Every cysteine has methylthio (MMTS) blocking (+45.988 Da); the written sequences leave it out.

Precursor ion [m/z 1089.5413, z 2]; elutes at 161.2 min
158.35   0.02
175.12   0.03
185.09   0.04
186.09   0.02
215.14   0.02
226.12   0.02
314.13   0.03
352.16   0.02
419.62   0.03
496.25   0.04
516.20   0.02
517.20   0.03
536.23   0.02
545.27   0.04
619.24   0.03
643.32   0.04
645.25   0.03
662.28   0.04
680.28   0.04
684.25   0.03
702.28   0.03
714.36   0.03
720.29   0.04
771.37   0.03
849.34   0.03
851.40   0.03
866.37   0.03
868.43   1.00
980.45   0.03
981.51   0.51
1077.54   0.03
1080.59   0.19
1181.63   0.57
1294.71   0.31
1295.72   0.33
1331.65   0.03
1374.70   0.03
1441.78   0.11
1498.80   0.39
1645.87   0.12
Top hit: TTESNFGFITVLPGAFSAYR
Confidence in the match: probable
Not ruled out: -
Modifications: none | Elemental formula: C101H148N24O30 | Monoisotopic mass: 2177.0793 Da | Precursor error: -5.2 ppm | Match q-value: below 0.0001 | Observed mass: 2177.068 Da | Stretches of unproven order: T1-N5, S17-Y19
What each peak is:
158.35   0.02 = unassigned
175.12   0.03 = y(1)
185.09   0.04 = b(2)-H2O
186.09   0.02 = unassigned
215.14   0.02 = internal-IT
226.12   0.02 = internal-PGA
314.13   0.03 = b(3)-H2O
352.16   0.02 = internal-FGF
419.62   0.03 = unassigned
496.25   0.04 = y(4)
516.20   0.02 = unassigned
517.20   0.03 = unassigned
536.23   0.02 = unassigned
545.27   0.04 = unassigned
619.24   0.03 = unassigned
643.32   0.04 = y(5)
645.25   0.03 = unassigned
662.28   0.04 = b(6)-H2O
680.28   0.04 = b(6)
684.25   0.03 = unassigned
702.28   0.03 = unassigned
714.36   0.03 = y(6)
720.29   0.04 = b(7)-NH3
771.37   0.03 = y(7)
849.34   0.03 = unassigned
851.40   0.03 = y(8)-NH3
866.37   0.03 = b(8)-H2O
868.43   1.00 = y(8)
980.45   0.03 = unassigned
981.51   0.51 = y(9)
1077.54   0.03 = unassigned
1080.59   0.19 = y(10)
1181.63   0.57 = y(11)
1294.71   0.31 = y(12)
1295.72   0.33 = y(12) isotope
1331.65   0.03 = unassigned
1374.70   0.03 = unassigned
1441.78   0.11 = y(13)
1498.80   0.39 = y(14)
1645.87   0.12 = y(15)

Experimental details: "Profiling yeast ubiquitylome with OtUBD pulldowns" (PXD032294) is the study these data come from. Taxonomy: Saccharomyces cerevisiae. Sample conditions: material: whole cell lysate, affinity pulldown eluate; medium: YPD; time: mid-exponential phase. The proteins had been digested by trypsin. The instrument was Q Exactive.